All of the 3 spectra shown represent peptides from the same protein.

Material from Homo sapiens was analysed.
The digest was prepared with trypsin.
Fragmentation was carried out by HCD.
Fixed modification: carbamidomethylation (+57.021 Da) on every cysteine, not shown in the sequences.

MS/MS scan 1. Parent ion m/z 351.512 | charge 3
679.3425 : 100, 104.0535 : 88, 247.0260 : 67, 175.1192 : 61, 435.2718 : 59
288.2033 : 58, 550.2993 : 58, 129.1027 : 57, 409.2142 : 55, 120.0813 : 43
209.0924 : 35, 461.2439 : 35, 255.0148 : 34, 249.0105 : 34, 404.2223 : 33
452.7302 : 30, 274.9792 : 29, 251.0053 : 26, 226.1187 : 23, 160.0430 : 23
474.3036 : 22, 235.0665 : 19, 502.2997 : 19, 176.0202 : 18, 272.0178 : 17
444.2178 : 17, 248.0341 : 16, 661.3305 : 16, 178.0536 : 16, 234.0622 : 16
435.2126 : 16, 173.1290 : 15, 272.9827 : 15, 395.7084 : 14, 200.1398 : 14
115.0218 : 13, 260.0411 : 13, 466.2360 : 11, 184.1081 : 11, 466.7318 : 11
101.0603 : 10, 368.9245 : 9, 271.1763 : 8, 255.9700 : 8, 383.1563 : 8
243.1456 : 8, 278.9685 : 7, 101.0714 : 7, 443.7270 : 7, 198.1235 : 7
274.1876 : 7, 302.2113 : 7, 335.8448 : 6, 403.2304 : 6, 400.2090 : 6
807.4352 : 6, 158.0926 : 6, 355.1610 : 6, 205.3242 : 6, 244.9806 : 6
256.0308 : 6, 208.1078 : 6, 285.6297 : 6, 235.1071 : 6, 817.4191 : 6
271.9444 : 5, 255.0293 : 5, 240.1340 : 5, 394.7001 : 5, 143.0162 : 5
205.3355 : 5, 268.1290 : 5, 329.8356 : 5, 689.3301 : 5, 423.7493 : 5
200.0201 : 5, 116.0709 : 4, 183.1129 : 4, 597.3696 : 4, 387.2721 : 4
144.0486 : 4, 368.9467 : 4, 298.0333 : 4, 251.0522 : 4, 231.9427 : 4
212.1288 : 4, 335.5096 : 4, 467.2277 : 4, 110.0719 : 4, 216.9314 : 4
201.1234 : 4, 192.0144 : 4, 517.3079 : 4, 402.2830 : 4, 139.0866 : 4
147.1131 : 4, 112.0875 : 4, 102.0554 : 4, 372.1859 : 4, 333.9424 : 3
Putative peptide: MNKEDFLR, 0.99
What each peak is: 679.3425 [y5] | 104.0535 [imm. M] | 175.1192 [y1] | 435.2718 [y3] | 288.2033 [y2] | 550.2993 [y4] | 120.0813 [imm. F] | 461.2439 [y7++] | 404.2223 [y6++] | 452.7302 [y7-NH3++] | 661.3305 [y5-H2O] | 395.7084 [y6-NH3++] | 271.1763 [y2-NH3] | 807.4352 [y6] | 158.0926 [y1-NH3] | 112.0875 [imm. R-NH3] | 102.0554 [imm. E] | 372.1859 [NKE internal]

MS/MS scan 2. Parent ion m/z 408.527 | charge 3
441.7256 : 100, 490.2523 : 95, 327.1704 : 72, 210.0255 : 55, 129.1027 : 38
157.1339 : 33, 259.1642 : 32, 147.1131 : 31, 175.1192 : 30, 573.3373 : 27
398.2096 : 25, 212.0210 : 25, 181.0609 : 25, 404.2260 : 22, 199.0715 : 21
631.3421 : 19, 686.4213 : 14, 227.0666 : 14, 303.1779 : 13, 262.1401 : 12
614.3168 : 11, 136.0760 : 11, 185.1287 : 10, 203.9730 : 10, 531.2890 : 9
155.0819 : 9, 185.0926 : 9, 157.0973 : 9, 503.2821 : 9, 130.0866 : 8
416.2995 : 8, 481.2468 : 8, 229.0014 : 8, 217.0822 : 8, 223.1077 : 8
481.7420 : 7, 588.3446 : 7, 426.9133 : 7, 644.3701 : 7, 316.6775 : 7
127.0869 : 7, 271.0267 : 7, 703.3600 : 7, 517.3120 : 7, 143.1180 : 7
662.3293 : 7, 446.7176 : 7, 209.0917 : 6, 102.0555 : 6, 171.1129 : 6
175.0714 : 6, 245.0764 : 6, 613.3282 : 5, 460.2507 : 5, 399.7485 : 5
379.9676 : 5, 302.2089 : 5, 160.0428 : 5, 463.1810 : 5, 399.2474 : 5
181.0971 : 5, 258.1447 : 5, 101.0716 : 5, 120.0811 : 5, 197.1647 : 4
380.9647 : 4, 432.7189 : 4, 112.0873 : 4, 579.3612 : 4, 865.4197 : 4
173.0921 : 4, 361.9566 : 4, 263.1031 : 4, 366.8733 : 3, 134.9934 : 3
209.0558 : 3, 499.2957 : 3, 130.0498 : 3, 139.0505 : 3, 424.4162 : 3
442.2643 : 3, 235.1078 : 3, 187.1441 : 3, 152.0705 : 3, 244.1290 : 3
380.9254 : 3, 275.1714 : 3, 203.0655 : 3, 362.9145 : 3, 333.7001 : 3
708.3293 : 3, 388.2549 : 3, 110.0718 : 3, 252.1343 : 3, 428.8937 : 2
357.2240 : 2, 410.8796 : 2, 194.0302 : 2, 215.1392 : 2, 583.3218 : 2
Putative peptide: EDPSYDSVRR, 0.99
What each peak is: 441.7256 [y7++] | 490.2523 [y8++] | 327.1704 [y8+++] | 259.1642 [y4++] | 175.1192 [y1] | 398.2096 [y6++] | 227.0666 [b2-H2O] | 136.0760 [imm. Y] | 481.2468 [y8-H2O++] | 217.0822 [a2] | 481.7420 [y8-NH3++] | 316.6775 [y5++] | 102.0555 [a1] | 245.0764 [b2] | 463.1810 [DPSY internal] | 432.7189 [y7-H2O++] | 112.0873 [imm. R-NH3] | 865.4197 [y7-NH3]

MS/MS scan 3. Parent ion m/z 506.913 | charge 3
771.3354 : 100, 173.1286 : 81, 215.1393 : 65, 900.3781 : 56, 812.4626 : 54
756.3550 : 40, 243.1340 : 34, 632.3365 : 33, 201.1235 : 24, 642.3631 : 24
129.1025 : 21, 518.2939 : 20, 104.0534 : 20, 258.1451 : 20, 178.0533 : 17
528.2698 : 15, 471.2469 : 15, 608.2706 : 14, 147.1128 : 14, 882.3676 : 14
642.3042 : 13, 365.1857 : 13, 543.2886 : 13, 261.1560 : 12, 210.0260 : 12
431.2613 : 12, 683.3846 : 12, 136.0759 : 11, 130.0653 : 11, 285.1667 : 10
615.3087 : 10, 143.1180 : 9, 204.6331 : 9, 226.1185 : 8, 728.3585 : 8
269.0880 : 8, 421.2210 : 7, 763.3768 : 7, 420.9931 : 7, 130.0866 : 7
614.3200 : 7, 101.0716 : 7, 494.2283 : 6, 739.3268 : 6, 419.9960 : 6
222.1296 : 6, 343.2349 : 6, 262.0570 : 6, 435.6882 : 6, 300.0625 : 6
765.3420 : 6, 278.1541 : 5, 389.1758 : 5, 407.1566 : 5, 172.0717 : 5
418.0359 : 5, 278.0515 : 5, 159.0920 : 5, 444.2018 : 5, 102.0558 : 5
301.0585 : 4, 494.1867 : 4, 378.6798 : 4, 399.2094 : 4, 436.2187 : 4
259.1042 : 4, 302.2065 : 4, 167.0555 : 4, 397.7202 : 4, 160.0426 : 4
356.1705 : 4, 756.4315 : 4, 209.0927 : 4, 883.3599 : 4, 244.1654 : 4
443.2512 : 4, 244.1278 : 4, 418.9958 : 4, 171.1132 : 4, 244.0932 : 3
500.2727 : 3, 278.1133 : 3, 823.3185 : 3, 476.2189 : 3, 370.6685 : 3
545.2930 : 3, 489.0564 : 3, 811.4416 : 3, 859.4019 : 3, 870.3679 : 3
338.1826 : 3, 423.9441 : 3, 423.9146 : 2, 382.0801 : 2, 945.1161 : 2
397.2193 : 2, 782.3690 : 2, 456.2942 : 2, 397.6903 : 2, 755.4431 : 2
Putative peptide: RGAWGNNMNSGLNK, 0.99
What each peak is: 756.3550 [b7] | 632.3365 [y6] | 129.1025 [y1-H2O] | 518.2939 [y5] | 104.0534 [imm. M] | 258.1451 [SGL internal] | 528.2698 [b5] | 471.2469 [b4] | 147.1128 [y1] | 261.1560 [y2] | 431.2613 [y4] | 285.1667 [b3] | 615.3087 [y6-NH3] | 728.3585 [a7] | 763.3768 [y7] | 130.0866 [y1-NH3] | 614.3200 [y6-H2O] | 739.3268 [b7-NH3] | 435.6882 [b8-NH3++] | 159.0920 [imm. W] | 444.2018 [b8++] | 378.6798 [b7++] | 259.1042 [NSG internal] | 443.2512 [a4] | 244.1278 [y2-NH3] | 500.2727 [a5] | 859.4019 [y8-H2O] | 870.3679 [b8-NH3]
Likely co-fragmented peptide: IEYNESMK (2+, m/z 507.23): 243.1340 [b2] | 278.1541 [y2] | 365.1857 [y3] | 494.2283 [y4] | 608.2706 [y5] | 771.3354 [y6] | 900.3781 [y7]

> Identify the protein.
Friend leukemia integration 1 transcription factor (FLI1, Q01543).

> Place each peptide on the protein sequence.
MNKEDFLR (170-177), EDPSYDSVRR (218-227), RGAWGNNMNSGLNK (227-240).

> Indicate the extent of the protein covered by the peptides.
31 of its 452 residues (7%).